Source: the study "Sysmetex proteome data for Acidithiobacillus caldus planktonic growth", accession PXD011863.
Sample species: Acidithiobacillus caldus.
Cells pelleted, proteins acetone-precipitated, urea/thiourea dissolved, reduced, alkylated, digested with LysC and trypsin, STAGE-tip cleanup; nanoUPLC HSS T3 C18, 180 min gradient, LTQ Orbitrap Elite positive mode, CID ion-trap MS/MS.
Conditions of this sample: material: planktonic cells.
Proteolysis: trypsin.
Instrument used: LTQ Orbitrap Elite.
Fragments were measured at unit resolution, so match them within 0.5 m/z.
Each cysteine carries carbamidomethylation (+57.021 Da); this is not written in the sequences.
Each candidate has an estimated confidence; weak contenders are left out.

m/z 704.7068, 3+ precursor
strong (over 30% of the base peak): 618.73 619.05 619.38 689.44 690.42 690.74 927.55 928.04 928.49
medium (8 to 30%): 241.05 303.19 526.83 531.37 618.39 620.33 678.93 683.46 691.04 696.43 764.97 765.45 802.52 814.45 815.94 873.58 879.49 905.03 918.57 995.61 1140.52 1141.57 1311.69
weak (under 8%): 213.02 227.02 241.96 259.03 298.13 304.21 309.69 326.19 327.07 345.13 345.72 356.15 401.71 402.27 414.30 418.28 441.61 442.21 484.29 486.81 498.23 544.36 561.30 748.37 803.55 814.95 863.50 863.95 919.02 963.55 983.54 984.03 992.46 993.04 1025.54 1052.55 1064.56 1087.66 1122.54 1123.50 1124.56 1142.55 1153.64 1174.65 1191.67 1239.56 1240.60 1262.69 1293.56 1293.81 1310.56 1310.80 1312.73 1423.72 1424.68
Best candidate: [Carbamyl]-GSAPEVGDRIDVAIASIDRK, probability 80%
Neutral mass: 2111.099 Da
Assigned peaks: 241.05: b3-H2O, 259.03: b3, 303.19: y2, 309.69: y5 2+, 356.15: b4, 418.28: y3, 486.81: y9 2+, 531.37: y4, 544.36: y10 2+, 618.39: y5, 618.73: y17 3+, 678.93: y12 2+, 689.44: y6, 764.97: y14 2+, 802.52: y7, 803.55: y7 M+1, 814.45: y15 2+, 873.58: y8, 918.57: y17-H2O 2+, 927.55: y17 2+, 983.54: b19 2+, 1025.54: b10, 1087.66: y10, 1123.50: b11-NH3, 1124.56: b11-NH3 M+1, 1140.52: b11, 1141.57: b11 M+1, 1239.56: b12, 1310.56: b13, 1423.72: b14, 1424.68: b14 M+1